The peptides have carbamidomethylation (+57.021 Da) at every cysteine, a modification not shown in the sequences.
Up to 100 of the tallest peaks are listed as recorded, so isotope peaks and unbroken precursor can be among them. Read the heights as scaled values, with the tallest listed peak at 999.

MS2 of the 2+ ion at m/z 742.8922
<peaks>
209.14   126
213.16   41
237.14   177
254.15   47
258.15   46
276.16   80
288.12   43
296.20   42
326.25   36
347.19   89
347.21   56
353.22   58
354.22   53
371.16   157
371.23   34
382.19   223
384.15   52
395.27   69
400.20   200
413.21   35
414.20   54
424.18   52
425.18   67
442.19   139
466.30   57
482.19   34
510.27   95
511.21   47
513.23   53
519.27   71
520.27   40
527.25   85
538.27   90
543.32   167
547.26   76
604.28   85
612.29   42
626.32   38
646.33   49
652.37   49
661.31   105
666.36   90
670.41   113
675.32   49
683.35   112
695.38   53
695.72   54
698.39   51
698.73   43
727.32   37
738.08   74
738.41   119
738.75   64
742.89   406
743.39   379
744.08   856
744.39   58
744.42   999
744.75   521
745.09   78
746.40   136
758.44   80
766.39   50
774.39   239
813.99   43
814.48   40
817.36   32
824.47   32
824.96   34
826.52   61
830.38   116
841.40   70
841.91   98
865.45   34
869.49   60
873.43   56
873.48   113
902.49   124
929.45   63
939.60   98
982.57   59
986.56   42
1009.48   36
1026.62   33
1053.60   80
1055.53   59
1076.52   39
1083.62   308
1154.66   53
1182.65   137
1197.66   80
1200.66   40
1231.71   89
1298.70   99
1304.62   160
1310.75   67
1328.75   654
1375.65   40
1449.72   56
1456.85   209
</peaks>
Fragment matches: 543.32 y5, 758.44 y7, 873.48 y8, 986.56 y9, 1083.62 y10, 1197.66 y11, 1298.70 y12, 288.12 b3, 612.29 b6, 727.32 b7, 371.23 y3-H2O, 384.15 b4-H2O, 482.19 b5-NH3, 742.89 prec(2+), 743.39 prec(2+) iso1
Candidate: GETNPIDSKPGTIR
Confidence: probable
Error: +4.6 ppm; Bond coverage: 7 of 13; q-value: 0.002; Order not shown by the fragments: G1-E2, S8-K9, P10-R14

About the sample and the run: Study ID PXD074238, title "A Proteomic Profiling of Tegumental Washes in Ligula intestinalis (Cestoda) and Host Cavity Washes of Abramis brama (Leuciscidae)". For digestion, trypsin was used. The instrument used was timsTOF Pro.